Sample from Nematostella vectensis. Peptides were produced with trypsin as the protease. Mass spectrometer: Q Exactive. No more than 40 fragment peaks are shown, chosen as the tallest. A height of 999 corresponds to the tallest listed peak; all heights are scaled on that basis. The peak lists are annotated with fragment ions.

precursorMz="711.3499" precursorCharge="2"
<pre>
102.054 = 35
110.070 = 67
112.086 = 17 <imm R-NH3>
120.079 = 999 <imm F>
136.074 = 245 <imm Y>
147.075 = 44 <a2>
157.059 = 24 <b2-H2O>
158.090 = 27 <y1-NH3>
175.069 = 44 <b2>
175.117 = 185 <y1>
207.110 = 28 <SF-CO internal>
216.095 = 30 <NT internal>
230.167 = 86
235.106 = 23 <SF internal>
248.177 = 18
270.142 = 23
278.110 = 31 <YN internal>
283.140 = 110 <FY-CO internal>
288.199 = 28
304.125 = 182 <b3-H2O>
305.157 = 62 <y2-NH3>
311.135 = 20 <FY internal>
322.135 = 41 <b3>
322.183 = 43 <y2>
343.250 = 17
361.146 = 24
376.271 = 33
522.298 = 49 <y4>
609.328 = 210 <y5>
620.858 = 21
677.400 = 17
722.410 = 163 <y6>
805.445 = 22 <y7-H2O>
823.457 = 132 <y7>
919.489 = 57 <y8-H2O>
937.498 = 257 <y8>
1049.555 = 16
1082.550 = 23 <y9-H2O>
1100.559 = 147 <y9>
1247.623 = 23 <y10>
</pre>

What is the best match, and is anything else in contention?
SSFYNTISSIFR
Confidence in the match: confident, 99%